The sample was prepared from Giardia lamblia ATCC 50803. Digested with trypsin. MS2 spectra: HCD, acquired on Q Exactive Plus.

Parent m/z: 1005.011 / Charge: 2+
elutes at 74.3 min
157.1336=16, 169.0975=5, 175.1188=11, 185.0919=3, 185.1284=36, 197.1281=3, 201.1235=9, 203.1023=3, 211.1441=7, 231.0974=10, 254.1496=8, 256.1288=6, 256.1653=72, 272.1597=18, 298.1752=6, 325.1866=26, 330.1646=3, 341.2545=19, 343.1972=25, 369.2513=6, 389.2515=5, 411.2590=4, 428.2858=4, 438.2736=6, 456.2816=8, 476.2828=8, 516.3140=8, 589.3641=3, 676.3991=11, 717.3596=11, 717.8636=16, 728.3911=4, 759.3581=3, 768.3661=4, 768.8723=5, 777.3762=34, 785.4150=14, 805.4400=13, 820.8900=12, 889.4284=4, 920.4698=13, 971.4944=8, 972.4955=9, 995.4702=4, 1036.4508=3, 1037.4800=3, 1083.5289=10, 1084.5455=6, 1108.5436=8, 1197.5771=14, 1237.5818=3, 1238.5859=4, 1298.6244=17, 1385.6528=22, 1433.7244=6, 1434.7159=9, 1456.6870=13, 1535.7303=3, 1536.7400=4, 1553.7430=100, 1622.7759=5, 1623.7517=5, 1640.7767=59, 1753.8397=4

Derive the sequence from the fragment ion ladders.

The precursor appears at m/z 1005.011 with charge 2+; its neutral mass is 2008.007 Da.

y series read C-terminus first; origin at water plus a proton (19.018):
y1 175.1188: +156.1010 = R
y3 389.2515: +214.1327 = perhaps L/I + T (order unknown)
y4 476.2828: +87.0313 = S
y5 589.3641: +113.0813 = L/I
y6 676.3991: +87.0350 = S
y7 805.4400: +129.0409 = E
y8 920.4698: +115.0298 = D
y9 1083.5289: +163.0591 = Y
y10 1197.5771: +114.0482 = N
y11 1298.6244: +101.0473 = T
y12 1385.6528: +87.0284 = S
y13 1456.6870: +71.0342 = A
y14 1553.7430: +97.0560 = P
y15 1640.7767: +87.0337 = S
Taking the last y ion from MH+ leaves 368.24 = unidentified residues

The b series is read from the N-terminus and starts from a proton (1.007):
b2 185.1284: +184.1211 = perhaps A + L/I (order unknown)
b3 256.1653: +71.0369 = A
b4 369.2513: +113.0860 = L/I
b5 456.2816: +87.0303 = S

So far the sequence reads <gap 184.1211>ALSPASTNYDESLS<gap 214.1327>R, with masses in place of the unread parts. I and L are not distinguished.

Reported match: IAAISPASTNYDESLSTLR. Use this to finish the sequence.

IA accounts for the 184.1211 gap (calc. 184.121).
TL accounts for the 214.1327 gap (calc. 214.132).
Peptide mass: 2008.011 Da (calculated).

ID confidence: almost certain
Ions assigned: 157.1336 (a2) | 169.0975 (int PA) | 175.1188 (y1) | 185.0919 (int SP) | 185.1284 (b2) | 201.1235 (int IS) | 254.1496 (int AIS-H2O) | 256.1288 (int SPA) | 256.1653 (b3) | 272.1597 (int AIS) | 298.1752 (int ISP) | 330.1646 (int ESL) | 341.2545 (a4) | 343.1972 (int AAIS) | 369.2513 (b4) | 389.2515 (y3) | 428.2858 (a5) | 438.2736 (b5-H2O) | 456.2816 (b5) | 476.2828 (y4) | 589.3641 (y5) | 676.3991 (y6) | 768.3661 (y14-H2O++) | 768.8723 (y14-H2O++ isotope) | 777.3762 (y14++) | 805.4400 (y7) | 820.8900 (y15++) | 920.4698 (y8) | 1083.5289 (y9) | 1197.5771 (y10) | 1298.6244 (y11) | 1385.6528 (y12) | 1456.6870 (y13) | 1535.7303 (y14-H2O) | 1536.7400 (y14-H2O isotope) | 1553.7430 (y14) | 1622.7759 (y15-H2O) | 1623.7517 (y15-NH3) | 1640.7767 (y15)